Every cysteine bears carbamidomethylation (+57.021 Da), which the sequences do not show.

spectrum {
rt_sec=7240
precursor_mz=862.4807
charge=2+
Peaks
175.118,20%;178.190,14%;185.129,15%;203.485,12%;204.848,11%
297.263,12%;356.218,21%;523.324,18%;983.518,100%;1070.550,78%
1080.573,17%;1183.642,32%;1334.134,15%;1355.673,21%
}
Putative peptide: ALLATALSPPGLSDIER [0.90]
Explained intensity: 68%
Bonds covered: 5 of 16
Species: Homo sapiens
What each peak is:
m/z 175.118: y1
m/z 185.129: b2
m/z 523.324: b6-18
m/z 983.518: y9
m/z 1070.550: y10
m/z 1183.642: y11

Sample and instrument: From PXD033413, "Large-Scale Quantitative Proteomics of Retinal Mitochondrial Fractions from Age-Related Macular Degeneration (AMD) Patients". The sample derives from Homo sapiens. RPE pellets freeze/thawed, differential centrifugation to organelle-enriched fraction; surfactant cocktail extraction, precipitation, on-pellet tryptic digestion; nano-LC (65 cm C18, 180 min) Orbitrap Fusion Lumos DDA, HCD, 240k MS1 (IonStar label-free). Sample conditions: material: retinal pigment epithelium, organelle-enriched fraction; clinical group: no AMD (Minnesota Grading System stage 1). Digestion of the proteins employed trypsin. The mass spectrometer was Orbitrap Fusion Lumos.